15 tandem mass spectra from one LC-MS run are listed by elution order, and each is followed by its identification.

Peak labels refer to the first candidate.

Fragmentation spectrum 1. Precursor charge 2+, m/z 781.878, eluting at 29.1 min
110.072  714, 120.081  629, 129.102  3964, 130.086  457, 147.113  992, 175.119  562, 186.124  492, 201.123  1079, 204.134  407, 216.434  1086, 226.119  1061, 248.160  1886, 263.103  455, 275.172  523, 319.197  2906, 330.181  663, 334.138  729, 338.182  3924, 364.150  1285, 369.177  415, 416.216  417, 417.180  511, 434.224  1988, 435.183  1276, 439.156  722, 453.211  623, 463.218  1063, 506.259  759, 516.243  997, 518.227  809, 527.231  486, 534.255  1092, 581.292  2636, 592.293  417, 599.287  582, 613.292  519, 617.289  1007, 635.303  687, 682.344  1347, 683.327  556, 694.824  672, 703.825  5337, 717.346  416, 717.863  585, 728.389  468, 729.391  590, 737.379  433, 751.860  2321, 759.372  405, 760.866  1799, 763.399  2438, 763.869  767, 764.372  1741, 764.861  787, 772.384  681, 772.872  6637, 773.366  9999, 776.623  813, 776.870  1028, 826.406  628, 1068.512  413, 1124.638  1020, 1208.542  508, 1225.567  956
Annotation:
- y(1), 175.12
- y(2), 338.18
- y(3), 453.21
- y(6), 737.38
- b(12), 1225.57
- b(12)++, 613.29
- b(13)++, 694.82
- y(4)-NH3, 592.29
- y(10)-H2O++, 534.26
- b(12)-NH3, 1208.54
- p-H2O++, 772.87
- p-NH3++, 773.37
- imm(F), 120.08
Putative IDs:
- SSRFSGGFGARDYR, 0.90
PTMs: none; Source protein: ATP-dependent RNA helicase DDX3X (Ddx3x, Q62167); Protein positions: 590-603; Protein's organism: Mus musculus

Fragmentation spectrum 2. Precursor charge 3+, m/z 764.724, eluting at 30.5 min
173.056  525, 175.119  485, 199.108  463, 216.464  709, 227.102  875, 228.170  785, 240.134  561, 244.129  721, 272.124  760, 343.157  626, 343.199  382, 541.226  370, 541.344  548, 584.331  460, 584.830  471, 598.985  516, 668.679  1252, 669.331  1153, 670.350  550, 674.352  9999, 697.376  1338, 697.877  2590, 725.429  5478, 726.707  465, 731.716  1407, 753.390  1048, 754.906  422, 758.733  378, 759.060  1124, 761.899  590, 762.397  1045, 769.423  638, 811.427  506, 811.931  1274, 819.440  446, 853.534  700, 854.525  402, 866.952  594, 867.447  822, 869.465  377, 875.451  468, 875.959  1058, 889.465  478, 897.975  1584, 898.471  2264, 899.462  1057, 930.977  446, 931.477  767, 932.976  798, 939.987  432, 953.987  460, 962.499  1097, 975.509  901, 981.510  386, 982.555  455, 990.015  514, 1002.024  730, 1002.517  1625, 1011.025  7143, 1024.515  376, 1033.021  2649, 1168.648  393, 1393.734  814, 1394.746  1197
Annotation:
- y(1), 175.12
- y(12)++, 754.91
- y(14)++, 869.47
- y(15)++, 897.98
- y(16)++, 962.50
- y(17)++, 1011.03
- y(17)+++, 674.35
- b(2), 173.06
- b(3), 272.12
- y(15)-NH3++, 889.47
- y(16)-NH3++, 953.99
- y(17)-H2O++, 1002.02
- y(17)-NH3++, 1002.52
- a(3), 244.13
- y(15)++ isotope, 898.47
Putative IDs:
- DGVPEGTQLQAHRNPTYRPR, 0.90
PTMs: none; Source protein: Y-box-binding protein 3 (Ybx3, Q9JKB3); Protein positions: 261-280; Protein's organism: Mus musculus
Probably co-isolated: VKDAQQVEPEGQEKPSPAVVR [z=3] - b(2) 228.17, b(3) 343.20, y(5) 541.34, b(6) 670.35, y(7) 725.43, b(7) 769.42, y(13) 1393.73

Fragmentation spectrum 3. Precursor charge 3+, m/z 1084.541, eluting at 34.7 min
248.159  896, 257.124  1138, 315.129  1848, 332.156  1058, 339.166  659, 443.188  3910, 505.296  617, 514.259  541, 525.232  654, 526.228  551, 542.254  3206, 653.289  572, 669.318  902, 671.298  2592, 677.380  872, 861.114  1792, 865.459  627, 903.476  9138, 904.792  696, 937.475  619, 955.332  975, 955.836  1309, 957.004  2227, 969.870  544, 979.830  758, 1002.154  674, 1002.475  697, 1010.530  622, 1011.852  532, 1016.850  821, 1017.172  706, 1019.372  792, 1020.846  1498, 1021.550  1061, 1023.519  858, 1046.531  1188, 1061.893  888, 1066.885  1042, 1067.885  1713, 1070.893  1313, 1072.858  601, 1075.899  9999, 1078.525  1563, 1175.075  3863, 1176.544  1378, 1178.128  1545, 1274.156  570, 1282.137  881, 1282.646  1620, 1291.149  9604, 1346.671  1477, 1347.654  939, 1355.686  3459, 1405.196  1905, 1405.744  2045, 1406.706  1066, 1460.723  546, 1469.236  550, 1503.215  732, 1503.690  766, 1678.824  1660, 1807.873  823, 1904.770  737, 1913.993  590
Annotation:
- y(2), 248.16
- y(4), 505.30
- y(6), 677.38
- y(8), 903.48
- y(18)++, 957.00
- y(24)++, 1291.15
- y(25)++, 1355.69
- y(26)++, 1405.20
- y(27)++, 1469.24
- y(27)+++, 979.83
- b(3), 315.13
- b(4), 443.19
- b(5), 542.25
- b(6), 671.30
- b(19)++, 1023.52
- b(22)++, 1175.08
- y(24)-H2O++, 1282.14
- y(24)-NH3++, 1282.65
- y(25)-H2O++, 1346.67
- y(27)-NH3++, 1460.72
- b(5)-NH3, 525.23
- b(6)-H2O, 653.29
- a(5), 514.26
- p-H2O+++, 1078.53
- int QQ, 257.12
- int PEGQEK, 669.32
Putative IDs:
- DAQQVEPEGQEKPSPAVVRSTDPETAKETK, 0.90
PTMs: none; Source protein: Protein PRRC2C (Prrc2c, Q3TLH4); Protein positions: 2082-2111; Protein's organism: Mus musculus

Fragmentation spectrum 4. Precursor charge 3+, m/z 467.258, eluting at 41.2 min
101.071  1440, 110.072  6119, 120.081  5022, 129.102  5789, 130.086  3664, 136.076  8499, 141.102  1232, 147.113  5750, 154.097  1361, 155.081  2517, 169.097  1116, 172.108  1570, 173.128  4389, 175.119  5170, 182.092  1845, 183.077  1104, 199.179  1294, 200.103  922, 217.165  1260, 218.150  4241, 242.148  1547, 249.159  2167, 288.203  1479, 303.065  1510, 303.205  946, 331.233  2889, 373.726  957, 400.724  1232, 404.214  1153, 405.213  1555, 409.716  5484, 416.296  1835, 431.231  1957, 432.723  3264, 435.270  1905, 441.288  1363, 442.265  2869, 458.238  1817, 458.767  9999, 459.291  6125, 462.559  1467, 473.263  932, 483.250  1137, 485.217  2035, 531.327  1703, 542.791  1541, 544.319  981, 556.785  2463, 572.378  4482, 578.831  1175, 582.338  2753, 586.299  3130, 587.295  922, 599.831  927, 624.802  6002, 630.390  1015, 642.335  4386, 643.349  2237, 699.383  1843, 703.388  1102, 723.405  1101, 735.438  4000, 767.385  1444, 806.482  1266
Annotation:
- y(1), 175.12
- y(2), 288.20
- y(3), 435.27
- y(4), 582.34
- b(7)++, 409.72
- b(8)++, 483.25
- b(9)++, 556.79
- y(10)-NH3++, 642.34
- imm(F), 120.08
- imm(Y), 136.08
Putative IDs:
- VARRYGDFFIR, 0.99
PTMs: none; Source protein: Eukaryotic translation initiation factor 3 subunit L (Eif3l, Q8QZY1); Protein positions: 535-545; Protein's organism: Mus musculus

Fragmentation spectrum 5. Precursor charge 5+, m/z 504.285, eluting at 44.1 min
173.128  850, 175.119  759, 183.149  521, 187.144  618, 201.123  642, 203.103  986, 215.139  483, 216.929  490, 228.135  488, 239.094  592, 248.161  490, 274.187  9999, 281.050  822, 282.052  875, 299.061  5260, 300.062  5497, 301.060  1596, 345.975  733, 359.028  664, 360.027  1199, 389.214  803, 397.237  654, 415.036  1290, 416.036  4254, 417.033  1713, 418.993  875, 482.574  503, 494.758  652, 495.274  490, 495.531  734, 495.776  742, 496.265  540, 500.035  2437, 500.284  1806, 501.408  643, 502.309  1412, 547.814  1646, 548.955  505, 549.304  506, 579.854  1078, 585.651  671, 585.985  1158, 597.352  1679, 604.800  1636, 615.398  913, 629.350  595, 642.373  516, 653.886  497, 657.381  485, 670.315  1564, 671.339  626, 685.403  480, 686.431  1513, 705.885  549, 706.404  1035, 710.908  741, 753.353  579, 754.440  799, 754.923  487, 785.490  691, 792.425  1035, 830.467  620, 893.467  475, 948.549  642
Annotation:
- y(4), 502.31
- y(5), 615.40
- y(6), 686.43
- y(7), 785.49
- y(8), 948.55
- y(10)++, 579.85
- y(18)+++, 657.38
- y(19)+++, 706.40
- b(13)-H2O++, 671.34
Putative IDs:
- AVTEM(ox)NGRIVGSKPLYVALAQRK, 0.90
PTMs: oxidation on M5; Source protein: Polyadenylate-binding protein (Pabpc4, Q6PHQ9); Protein positions: 349-371; Protein's organism: Mus musculus

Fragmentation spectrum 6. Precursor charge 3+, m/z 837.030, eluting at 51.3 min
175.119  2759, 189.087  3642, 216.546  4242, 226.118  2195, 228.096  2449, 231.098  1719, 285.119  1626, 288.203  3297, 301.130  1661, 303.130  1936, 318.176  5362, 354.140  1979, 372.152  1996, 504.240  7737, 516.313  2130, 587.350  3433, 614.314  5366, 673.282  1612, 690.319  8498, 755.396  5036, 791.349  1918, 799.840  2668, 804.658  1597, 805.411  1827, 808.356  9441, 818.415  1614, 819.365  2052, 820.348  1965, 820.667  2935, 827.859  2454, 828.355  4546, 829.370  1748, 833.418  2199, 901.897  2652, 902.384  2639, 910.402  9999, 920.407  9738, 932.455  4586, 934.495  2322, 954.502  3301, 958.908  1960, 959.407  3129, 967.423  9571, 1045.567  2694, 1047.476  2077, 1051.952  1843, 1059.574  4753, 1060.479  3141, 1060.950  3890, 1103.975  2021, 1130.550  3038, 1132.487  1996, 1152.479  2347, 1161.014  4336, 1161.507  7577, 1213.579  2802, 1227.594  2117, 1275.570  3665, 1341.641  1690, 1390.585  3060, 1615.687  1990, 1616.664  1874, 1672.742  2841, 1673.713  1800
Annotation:
- y(3), 318.18
- y(5), 504.24
- y(6), 690.32
- y(7), 818.42
- y(8), 932.46
- y(9), 1047.48
- y(11), 1275.57
- y(12), 1390.59
- y(14), 1615.69
- y(14)++, 808.36
- y(15), 1672.74
- y(17)++, 967.42
- y(19)++, 1103.98
- y(20)++, 1132.49
- y(21)++, 1161.01
- b(2), 189.09
- b(4), 303.13
- y(14)-NH3++, 799.84
- y(15)-H2O++, 827.86
- y(15)-NH3++, 828.36
- y(16)-NH3++, 901.90
- y(17)-NH3++, 958.91
- y(18)-NH3++, 1051.95
- y(21)-NH3++, 1152.48
- b(3)-H2O, 228.10
- b(4)-H2O, 285.12
- b(5)-H2O, 372.15
- int PQ, 226.12
- int WN, 301.13
- y(17)-NH3++ isotope, 959.41
- y(21)++ isotope, 1161.51
Putative IDs:
- STGGSWNFGPQDNNDNKWGEGNK, 0.99
PTMs: none; Source protein: Trinucleotide repeat-containing gene 6B protein (Tnrc6b, Q8BKI2); Protein positions: 516-538; Protein's organism: Mus musculus

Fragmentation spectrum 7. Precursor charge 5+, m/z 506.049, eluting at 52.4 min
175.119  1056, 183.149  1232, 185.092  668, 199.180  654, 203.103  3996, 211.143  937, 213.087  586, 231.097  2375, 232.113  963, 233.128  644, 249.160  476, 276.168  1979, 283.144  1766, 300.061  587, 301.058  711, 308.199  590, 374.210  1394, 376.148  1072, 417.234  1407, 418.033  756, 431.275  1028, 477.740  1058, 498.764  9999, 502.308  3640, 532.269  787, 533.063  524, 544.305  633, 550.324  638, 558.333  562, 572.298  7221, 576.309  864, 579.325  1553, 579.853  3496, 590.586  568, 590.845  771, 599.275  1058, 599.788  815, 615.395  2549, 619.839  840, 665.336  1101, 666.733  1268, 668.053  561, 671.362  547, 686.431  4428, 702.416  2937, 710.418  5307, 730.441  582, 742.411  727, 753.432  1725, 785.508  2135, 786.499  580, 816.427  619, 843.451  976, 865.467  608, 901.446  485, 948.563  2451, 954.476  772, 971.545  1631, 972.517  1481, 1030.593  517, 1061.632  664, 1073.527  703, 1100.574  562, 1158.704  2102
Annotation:
- y(1), 175.12
- y(6), 576.31
- y(8)++, 417.23
- y(9)++, 498.76
- y(10)++, 572.30
- y(11)++, 665.34
- b(5), 579.33
- b(8), 954.48
- b(8)++, 477.74
- b(10)++, 599.28
- y(8)-NH3, 816.43
- int PYD, 376.15
Putative IDs:
- HKELAPYDENWFYTRAASTAR, 0.90
PTMs: none; Source protein: Small ribosomal subunit protein eS19 (Rps19, Q9CZX8); Protein positions: 42-62; Protein's organism: Mus musculus

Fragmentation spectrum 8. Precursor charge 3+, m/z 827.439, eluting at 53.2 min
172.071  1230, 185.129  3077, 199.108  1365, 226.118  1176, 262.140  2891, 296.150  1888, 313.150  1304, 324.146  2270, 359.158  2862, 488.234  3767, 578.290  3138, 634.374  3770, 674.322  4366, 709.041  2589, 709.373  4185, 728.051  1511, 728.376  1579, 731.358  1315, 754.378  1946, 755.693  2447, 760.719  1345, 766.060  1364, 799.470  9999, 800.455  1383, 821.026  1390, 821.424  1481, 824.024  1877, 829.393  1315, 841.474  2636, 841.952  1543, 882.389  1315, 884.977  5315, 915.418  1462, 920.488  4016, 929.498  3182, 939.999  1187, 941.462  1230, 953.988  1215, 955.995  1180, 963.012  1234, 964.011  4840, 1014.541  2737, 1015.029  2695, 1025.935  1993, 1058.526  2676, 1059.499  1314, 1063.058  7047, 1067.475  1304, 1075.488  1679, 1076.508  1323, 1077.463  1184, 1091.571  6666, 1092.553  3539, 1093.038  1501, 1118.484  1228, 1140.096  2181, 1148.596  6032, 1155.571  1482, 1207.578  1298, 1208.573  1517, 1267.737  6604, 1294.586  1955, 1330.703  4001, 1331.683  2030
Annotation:
- y(8), 929.50
- y(11), 1267.74
- y(11)++, 634.37
- y(16)++, 884.98
- y(17)++, 920.49
- y(18)++, 964.01
- y(19)++, 1014.54
- y(20)++, 1063.06
- y(21)++, 1091.57
- y(21)+++, 728.05
- y(22)++, 1148.60
- b(2), 185.13
Putative IDs:
- AINGPTSASGDEIPKLPRTLGEEK, 0.90
PTMs: none; Source protein: RNA-binding protein FXR1 (Fxr1, Q61584); Protein positions: 635-658; Protein's organism: Mus musculus

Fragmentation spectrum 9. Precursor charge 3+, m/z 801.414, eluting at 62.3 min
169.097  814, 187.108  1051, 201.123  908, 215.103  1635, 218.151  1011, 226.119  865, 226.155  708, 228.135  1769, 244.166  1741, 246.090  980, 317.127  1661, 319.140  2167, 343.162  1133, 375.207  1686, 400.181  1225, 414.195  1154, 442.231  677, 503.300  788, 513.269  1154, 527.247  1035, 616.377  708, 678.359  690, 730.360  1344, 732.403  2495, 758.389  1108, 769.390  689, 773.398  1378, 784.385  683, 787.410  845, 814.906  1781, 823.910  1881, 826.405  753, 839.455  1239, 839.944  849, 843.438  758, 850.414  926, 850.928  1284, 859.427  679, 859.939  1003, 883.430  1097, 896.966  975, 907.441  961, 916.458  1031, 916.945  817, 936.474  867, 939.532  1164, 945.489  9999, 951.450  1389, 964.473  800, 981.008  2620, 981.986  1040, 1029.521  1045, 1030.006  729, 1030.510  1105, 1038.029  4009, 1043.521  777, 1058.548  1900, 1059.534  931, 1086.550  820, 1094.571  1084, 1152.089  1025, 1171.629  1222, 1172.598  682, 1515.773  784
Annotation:
- y(2), 244.17
- y(3), 375.21
- y(4), 503.30
- y(7), 939.53
- y(12)++, 732.40
- y(14)++, 839.46
- y(15)++, 896.97
- y(16)++, 945.49
- y(17)++, 981.01
- y(18)++, 1038.03
- y(19)++, 1094.57
- y(20)++, 1152.09
- b(2), 215.10
- b(4), 442.23
- b(5), 513.27
- y(2)-H2O, 226.16
- y(16)-H2O++, 936.47
- y(18)-NH3++, 1029.52
- a(2), 187.11
- int AP, 169.10
- int IN, 228.14
- int DIN, 343.16
Putative IDs:
- VDINAPDVDVRGPDWHLKMPK, 0.99
PTMs: none; Source protein: AHNAK nucleoprotein (Ahnak, E9Q616); Protein's organism: Mus musculus

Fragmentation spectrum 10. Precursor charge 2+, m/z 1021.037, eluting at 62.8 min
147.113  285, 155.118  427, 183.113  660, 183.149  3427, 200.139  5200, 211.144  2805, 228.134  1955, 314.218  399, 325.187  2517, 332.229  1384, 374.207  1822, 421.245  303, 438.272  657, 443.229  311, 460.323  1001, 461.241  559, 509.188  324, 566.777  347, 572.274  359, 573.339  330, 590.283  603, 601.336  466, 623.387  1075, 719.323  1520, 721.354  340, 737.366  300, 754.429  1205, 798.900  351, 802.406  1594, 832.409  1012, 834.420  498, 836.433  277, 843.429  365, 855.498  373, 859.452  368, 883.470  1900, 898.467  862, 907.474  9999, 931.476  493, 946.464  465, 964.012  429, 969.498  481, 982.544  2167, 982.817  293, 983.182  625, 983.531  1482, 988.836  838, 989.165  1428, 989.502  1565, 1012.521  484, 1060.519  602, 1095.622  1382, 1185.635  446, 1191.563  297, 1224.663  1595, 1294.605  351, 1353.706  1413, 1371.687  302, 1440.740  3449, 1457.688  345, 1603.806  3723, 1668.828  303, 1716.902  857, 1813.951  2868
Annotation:
- y(1), 147.11
- y(3), 332.23
- y(4), 460.32
- y(5), 623.39
- y(6), 754.43
- y(7), 883.47
- y(8), 982.54
- y(9), 1095.62
- y(10), 1224.66
- y(11), 1353.71
- y(12), 1440.74
- y(13), 1603.81
- y(13)++, 802.41
- y(14), 1716.90
- y(15), 1813.95
- y(15)++, 907.47
- y(16)++, 964.01
- b(2), 228.13
- b(3), 325.19
- b(4), 438.27
- b(5), 601.34
- y(3)-H2O, 314.22
- y(15)-H2O++, 898.47
- b(4)-NH3, 421.25
- a(2), 200.14
- a(5), 573.34
- p-NH3++, 1012.52
- int LP-CO, 183.15
- int LP, 211.14
- int PIY, 374.21
- int PIYS, 461.24
- int YSEE, 509.19
- int PIYSE, 590.28
- int PIYSEE, 719.32
Putative IDs:
- NLPIYSEEIVEMYKGKK, 0.99
PTMs: none; Source protein: Myosin-9 (Myh9, Q8VDD5); Protein positions: 126-142; Protein's organism: Mus musculus

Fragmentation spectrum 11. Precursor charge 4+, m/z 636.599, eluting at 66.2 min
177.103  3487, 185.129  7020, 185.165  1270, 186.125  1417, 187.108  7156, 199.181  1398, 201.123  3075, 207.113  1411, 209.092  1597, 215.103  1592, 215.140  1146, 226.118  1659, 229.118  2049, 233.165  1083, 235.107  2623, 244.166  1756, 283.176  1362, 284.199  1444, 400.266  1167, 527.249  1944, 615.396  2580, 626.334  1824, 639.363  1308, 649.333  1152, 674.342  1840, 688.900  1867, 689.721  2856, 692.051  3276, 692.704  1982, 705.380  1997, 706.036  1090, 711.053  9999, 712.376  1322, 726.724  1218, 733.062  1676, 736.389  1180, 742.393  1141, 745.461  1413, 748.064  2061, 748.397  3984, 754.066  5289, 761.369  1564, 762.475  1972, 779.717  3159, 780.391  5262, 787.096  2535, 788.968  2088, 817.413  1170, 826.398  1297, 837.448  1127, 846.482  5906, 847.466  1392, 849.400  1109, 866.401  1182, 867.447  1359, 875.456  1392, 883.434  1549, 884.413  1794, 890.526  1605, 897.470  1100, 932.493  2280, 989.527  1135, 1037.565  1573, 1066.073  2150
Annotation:
- y(3), 400.27
- y(5), 615.40
- y(6), 762.48
- y(7), 890.53
- y(8), 1037.57
- y(15)++, 932.49
- y(17)+++, 692.05
- y(18)++, 1066.07
- y(18)+++, 711.05
- y(19)+++, 754.07
- y(20)+++, 787.10
- b(2), 185.13
- b(3), 284.20
Putative IDs:
- ALVEGPLNNLRESLM(ox)QFSKPRK, 0.90
PTMs: oxidation on M15; Source protein: Regulator of nonsense transcripts 1 (Upf1, Q9EPU0); Protein positions: 903-924; Protein's organism: Mus musculus

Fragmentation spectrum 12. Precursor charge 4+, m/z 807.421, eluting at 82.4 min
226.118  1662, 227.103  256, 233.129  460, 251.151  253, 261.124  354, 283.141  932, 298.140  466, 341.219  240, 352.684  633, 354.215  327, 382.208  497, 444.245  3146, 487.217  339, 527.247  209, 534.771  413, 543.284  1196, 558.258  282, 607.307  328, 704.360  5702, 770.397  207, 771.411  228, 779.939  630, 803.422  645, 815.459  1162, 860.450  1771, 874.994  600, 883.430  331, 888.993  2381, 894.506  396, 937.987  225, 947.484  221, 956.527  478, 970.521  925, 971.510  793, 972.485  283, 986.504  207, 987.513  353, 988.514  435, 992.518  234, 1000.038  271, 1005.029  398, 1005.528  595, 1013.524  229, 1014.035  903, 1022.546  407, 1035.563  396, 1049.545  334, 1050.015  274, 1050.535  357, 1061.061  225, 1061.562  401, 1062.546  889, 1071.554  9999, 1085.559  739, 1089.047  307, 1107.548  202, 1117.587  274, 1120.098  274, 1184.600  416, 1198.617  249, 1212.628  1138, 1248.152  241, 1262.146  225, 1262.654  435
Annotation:
- y(4), 444.25
- y(5), 607.31
- y(6), 704.36
- y(6)++, 352.68
- y(7), 803.42
- y(8), 860.45
- y(9), 988.51
- y(10), 1085.56
- y(10)++, 543.28
- b(13)++, 779.94
- b(14)++, 815.46
- b(15)++, 888.99
- b(16)++, 970.52
- b(17)++, 1014.04
- b(18)++, 1071.55
- b(21)++, 1212.63
- b(22)++, 1262.15
- y(10)-NH3++, 534.77
- b(17)-H2O++, 1005.03
- b(17)-NH3++, 1005.53
- b(18)-H2O++, 1062.55
- int PQ, 226.12
- int PE, 227.10
- int PY-CO, 233.13
- int PY, 261.12
- int PQG, 283.14
- int PEA, 298.14
- int PQGV, 382.21
- int PYPE, 487.22
- int PYPEA, 558.26
- b(22)++ isotope, 1262.65
Putative IDs:
- VLTFLRRGPFELEAFYSDPQGVPYPEAK, 0.90
PTMs: none; Source protein: Heat shock protein 105 kDa (Hsph1, Q61699); Protein positions: 431-458; Protein's organism: Mus musculus

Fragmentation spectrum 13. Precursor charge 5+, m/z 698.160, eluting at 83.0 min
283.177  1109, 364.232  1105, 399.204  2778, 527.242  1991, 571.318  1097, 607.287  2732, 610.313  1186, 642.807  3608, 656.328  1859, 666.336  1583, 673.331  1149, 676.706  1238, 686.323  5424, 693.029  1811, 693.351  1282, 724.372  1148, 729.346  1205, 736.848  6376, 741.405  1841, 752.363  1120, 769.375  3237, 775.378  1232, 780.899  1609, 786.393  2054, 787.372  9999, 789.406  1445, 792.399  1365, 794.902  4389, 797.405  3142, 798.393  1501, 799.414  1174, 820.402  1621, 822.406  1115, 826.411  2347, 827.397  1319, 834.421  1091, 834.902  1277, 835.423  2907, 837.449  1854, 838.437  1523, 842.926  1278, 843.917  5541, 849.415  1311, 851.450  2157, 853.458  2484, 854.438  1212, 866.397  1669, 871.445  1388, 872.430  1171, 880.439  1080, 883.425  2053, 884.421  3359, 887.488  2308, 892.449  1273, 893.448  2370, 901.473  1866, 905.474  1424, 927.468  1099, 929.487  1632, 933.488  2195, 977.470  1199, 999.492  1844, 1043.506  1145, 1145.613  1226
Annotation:
- y(6), 797.41
- y(6)++, 399.20
- y(10)++, 607.29
- y(11)++, 642.81
- y(12)++, 686.32
- y(13)++, 736.85
- y(14)++, 787.37
- y(15)++, 843.92
- y(16)++, 893.45
- b(13)++, 794.90
- b(14)++, 851.45
- y(15)-H2O++, 834.90
- b(6)-NH3, 752.36
- b(7)-NH3, 849.42
- b(10)-H2O++, 610.31
- b(13)-NH3++, 786.39
- b(14)-NH3++, 842.93
Putative IDs:
- WQNNLLPSRQFGFIVLTTSAGIMDHEEARR, 0.90
PTMs: none; Source protein: Small ribosomal subunit protein uS8 (Rps15a, P62245); Protein positions: 89-118; Protein's organism: Mus musculus

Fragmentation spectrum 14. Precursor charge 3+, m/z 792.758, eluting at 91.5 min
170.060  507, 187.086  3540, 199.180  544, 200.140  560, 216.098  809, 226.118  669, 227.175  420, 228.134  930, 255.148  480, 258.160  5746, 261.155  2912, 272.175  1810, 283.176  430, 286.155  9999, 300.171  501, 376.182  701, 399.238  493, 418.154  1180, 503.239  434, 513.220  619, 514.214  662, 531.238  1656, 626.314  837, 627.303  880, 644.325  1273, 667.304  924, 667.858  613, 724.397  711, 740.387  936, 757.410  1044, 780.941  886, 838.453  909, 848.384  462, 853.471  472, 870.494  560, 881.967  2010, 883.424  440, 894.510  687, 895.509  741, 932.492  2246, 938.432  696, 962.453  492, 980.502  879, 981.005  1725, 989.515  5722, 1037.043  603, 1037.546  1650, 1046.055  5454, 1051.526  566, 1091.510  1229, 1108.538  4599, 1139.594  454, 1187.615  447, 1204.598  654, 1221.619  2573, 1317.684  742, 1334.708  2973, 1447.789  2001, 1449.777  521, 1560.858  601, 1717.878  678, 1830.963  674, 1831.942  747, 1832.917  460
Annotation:
- y(2), 261.16
- y(3), 376.18
- y(5), 667.30
- y(7), 938.43
- y(9), 1108.54
- y(10), 1221.62
- y(11), 1334.71
- y(11)++, 667.86
- y(12), 1447.79
- y(12)++, 724.40
- y(13)++, 780.94
- y(14)++, 838.45
- y(15)++, 881.97
- y(16)++, 932.49
- y(17)++, 989.52
- y(18)++, 1046.06
- b(2), 286.16
- b(3), 399.24
- y(9)-NH3, 1091.51
- y(10)-NH3, 1204.60
- y(11)-NH3, 1317.68
- y(17)-H2O++, 980.50
- y(17)-NH3++, 981.01
- y(18)-H2O++, 1037.04
- y(18)-NH3++, 1037.55
- a(2), 258.16
- int II-CO, 199.18
- int IN-CO, 200.14
- int NT, 216.10
- int II, 227.18
- int IN, 228.13
- int WI-CO, 272.18
- int WI, 300.17
- int NTSD, 418.15
Putative IDs:
- VWINTSDIILIGLRDYQDNK, 0.99
PTMs: none

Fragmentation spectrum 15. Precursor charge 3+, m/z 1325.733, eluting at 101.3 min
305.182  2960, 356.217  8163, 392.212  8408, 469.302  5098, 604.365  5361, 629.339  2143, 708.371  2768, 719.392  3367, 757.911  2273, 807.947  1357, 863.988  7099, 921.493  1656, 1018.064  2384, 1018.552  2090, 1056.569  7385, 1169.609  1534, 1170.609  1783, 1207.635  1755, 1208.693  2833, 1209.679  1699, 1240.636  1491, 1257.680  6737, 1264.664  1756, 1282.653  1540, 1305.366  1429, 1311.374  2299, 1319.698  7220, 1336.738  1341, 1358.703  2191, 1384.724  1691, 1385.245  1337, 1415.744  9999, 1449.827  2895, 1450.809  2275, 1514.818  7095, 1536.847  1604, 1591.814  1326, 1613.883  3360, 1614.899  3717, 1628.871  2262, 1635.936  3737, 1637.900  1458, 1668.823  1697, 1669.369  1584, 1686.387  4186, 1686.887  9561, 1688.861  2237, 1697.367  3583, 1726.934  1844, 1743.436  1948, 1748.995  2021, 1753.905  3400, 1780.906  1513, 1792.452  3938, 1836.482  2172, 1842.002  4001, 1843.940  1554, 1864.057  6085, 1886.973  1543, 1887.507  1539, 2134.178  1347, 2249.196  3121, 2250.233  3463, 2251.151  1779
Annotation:
- y(3), 305.18
- y(4), 392.21
- y(6), 604.37
- y(7), 719.39
- y(12), 1257.68
- y(12)++, 629.34
- y(13), 1358.70
- y(14), 1415.74
- y(14)++, 708.37
- y(15), 1514.82
- y(15)++, 757.91
- y(16), 1613.88
- y(17)++, 863.99
- y(18), 1842.00
- y(18)++, 921.49
- y(21)++, 1056.57
- y(23)++, 1170.61
- b(3), 356.22
- b(4), 469.30
- b(12), 1208.69
- b(13), 1336.74
- b(14), 1449.83
- b(15), 1536.85
- b(16), 1635.94
- b(17), 1749.00
- b(18), 1864.06
- b(20)++, 1018.06
- b(21), 2134.18
- b(22), 2249.20
- b(32)++, 1628.87
- b(33)++, 1686.39
- y(12)-NH3, 1240.64
- y(34)-NH3++, 1688.86
- y(16) isotope, 1614.90
- b(33)++ isotope, 1686.89
Putative IDs:
- ELLIIGGVAARDQLSVLDNGVDIVVGTPGRLDDLVSTGK, 0.99
PTMs: none; Source protein: ATP-dependent RNA helicase DDX1 (Ddx1, Q91VR5); Protein positions: 320-358; Protein's organism: Mus musculus

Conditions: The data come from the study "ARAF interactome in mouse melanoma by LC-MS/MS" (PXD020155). The sample under study is from Mus musculus. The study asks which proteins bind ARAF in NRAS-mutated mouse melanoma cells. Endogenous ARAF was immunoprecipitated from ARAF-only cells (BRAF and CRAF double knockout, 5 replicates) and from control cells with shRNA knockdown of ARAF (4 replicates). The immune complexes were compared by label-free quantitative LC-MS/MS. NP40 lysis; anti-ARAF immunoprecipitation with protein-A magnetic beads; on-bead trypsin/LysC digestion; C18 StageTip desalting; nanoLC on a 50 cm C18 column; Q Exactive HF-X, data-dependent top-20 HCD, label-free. The peptides result from digestion with trypsin. These are HCD spectra acquired on Q Exactive HF-X.